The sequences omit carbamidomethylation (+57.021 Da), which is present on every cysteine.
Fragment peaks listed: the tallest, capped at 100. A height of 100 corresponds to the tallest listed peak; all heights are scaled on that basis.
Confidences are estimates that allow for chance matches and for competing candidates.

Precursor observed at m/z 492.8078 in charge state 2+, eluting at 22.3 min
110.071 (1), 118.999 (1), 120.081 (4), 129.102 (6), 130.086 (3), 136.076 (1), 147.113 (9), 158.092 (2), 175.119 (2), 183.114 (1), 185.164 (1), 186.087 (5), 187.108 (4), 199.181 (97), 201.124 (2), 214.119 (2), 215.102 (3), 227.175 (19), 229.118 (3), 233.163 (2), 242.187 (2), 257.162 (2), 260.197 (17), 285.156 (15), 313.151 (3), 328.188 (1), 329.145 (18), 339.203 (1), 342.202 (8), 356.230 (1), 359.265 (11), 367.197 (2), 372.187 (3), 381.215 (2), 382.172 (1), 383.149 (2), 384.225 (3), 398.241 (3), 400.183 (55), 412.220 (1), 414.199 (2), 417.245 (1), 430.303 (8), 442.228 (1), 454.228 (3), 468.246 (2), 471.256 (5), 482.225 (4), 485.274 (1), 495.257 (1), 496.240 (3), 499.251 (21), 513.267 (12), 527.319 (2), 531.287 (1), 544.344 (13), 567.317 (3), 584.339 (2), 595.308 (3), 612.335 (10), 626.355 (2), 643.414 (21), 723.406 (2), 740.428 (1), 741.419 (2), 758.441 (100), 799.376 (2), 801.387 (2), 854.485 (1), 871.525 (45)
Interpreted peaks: {"y1": 147.113, "y2": 260.197, "y3": 359.265, "y4": 430.303, "y5": 544.344, "y6": 643.414, "y7": 758.441, "y8": 871.525, "b2": 227.175, "b3": 342.202, "b6": 626.355, "y1-H2O": 129.102, "y1-NH3": 130.086, "y2-H2O": 242.187, "y5-NH3": 527.319, "y7-H2O": 740.428, "y7-NH3": 741.419, "a2": 199.181, "int. NA-CO": 158.092, "int. NA": 186.087, "int. DV-CO": 187.108, "int. LD-CO": 201.124, "int. VN": 214.119, "int. DV": 215.102, "int. LD": 229.118, "int. VNA": 285.156, "int. LDV": 328.188, "int. DVN": 329.145, "int. VNAV": 384.225, "int. NAVL": 398.241, "int. DVNA": 400.183, "int. LDVN": 442.228}
Rank 1: ILDVNAVLK (confidence 0.99)
Mods: none
Calculated mass: 983.6015 Da
Precursor mass error: -0.5 ppm
Backbone bonds with an ion: 8 of 8
Source protein: Protein DIA2 (DIA2, Q08496)
Position in protein: 606-614
Residues whose order the peaks leave open: none

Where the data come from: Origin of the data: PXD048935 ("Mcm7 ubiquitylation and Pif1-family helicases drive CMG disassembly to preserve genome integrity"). Material from Saccharomyces cerevisiae was analysed. The sample: strain: W303 background; material: cell extract immunoprecipitate; time: mid S-phase; extract: IgG immunoprecipitation, gel lane cut into 40 slices. For digestion, trypsin was used. Recorded on Orbitrap Exploris 480.